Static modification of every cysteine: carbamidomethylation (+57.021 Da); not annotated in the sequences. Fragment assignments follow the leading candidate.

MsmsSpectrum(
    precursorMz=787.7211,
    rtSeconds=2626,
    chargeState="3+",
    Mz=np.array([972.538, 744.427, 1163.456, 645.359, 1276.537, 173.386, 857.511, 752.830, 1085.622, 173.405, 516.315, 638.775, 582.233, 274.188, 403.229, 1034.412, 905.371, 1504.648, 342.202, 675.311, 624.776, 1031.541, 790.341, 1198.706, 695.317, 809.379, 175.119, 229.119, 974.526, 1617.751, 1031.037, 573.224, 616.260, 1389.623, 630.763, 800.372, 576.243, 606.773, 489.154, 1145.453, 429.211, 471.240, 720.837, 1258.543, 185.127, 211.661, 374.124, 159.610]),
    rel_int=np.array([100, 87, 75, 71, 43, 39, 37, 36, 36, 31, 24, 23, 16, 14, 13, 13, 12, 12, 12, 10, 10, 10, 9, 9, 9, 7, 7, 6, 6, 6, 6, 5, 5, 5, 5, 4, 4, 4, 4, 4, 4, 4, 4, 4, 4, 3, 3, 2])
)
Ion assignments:
175.119 → y1
274.188 → y2
403.229 → y3
516.315 → y4
645.359 → y5
744.427 → y6
857.511 → y7
972.538 → y8
1085.622 → y9
1198.706 → y10
429.211 → b4
576.243 → b5
675.311 → b6
790.341 → b7
905.371 → b8
1034.412 → b9
1163.456 → b10
582.233 → b10++
1276.537 → b11
638.775 → b11++
1389.623 → b12
695.317 → b12++
1504.648 → b13
752.830 → b13++
1617.751 → b14
809.379 → b14++
1145.453 → b10-H2O
573.224 → b10-H2O++
800.372 → b14-H2O++
229.119 → int LD
342.202 → int LLD
Candidate: NKADM[+15.9949]VDDEELLDLVELEVR 0.99
Formula: C99H165N25O39S; Mass error: -0.1 ppm; Cleavages seen: 16 of 19; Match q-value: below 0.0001; Protein: Elongation factor Tu (tuf, A0A0D8FWX0); Location: 137-156; Order not shown by the fragments: N1-D4

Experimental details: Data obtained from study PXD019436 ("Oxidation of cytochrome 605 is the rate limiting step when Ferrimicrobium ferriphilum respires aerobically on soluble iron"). The sample was taken from Ferrimicrobium acidiphilum DSM 19497. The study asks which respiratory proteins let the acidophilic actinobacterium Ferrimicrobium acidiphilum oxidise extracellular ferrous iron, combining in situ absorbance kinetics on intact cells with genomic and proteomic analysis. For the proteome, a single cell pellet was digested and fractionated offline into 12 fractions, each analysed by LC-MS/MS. Conditions of this sample: run type: fraction series; strain: DSM 19497; material: cells; fraction: basic reverse phase fraction 04. The peptides come from proteins digested with trypsin. Instrument and fragmentation method: Orbitrap Fusion, HCD.